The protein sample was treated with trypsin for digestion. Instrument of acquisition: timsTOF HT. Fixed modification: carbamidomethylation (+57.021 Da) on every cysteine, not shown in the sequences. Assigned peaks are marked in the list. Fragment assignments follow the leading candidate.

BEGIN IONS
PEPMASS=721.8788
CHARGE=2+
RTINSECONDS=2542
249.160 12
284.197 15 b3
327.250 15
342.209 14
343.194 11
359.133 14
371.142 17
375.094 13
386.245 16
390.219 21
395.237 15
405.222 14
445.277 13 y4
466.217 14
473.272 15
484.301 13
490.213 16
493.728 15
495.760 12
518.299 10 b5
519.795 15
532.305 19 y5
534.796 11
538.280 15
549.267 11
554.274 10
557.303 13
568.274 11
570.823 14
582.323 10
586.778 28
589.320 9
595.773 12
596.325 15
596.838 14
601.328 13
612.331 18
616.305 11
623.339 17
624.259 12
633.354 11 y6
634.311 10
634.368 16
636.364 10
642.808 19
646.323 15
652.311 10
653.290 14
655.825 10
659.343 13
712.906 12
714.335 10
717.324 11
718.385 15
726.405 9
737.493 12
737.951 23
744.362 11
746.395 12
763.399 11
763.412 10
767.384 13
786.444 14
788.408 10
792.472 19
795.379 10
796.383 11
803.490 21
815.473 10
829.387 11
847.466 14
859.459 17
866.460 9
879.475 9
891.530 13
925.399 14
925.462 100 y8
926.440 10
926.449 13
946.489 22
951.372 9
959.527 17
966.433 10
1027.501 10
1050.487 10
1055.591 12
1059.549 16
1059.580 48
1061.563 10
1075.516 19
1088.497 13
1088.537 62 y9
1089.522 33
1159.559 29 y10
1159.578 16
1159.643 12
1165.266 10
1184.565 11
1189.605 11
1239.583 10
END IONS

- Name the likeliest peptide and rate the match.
  1. LGIAYYETSALNK - confident, 99%

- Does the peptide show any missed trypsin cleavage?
  Zero.

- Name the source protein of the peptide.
  Roadblock/LAMTOR2 domain-containing protein (NEF87_002141, A0ABY6HTH6), residues 295 to 307.

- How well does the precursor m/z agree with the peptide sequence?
  Taking 721.8799 as the calculated m/z, the error equals -1.6 ppm.